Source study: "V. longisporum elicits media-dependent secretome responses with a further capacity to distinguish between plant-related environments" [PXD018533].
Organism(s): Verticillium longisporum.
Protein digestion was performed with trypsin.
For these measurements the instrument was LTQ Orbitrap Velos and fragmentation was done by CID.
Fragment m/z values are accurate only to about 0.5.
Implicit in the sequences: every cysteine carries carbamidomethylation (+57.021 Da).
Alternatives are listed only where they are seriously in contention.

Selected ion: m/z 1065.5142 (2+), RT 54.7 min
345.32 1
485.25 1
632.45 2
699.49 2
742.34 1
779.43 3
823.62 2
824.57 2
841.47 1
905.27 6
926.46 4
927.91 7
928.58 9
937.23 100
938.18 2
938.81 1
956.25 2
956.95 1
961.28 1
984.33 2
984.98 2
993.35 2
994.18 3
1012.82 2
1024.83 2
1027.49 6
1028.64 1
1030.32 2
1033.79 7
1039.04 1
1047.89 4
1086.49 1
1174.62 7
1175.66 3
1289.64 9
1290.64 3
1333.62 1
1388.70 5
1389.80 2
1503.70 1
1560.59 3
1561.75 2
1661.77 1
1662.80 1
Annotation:
345.32: y3
632.45: y6
742.34: b8
779.43: y7
926.46: y8
927.91: y17-18^2
937.23: y17^2
1027.49: y9
1028.64: y9 13C
1086.49: b11-17
1174.62: y10
1175.66: y10 13C
1289.64: y11
1290.64: y11 13C
1333.62: b13-18
1388.70: y12
1389.80: y12 13C
Candidate: SGIPNTGDVDFTFM(ox)SSLGLR (99%)
Mods: oxidation on M14; Intensity explained: 71%; Backbone bonds with an ion: 9 of 19; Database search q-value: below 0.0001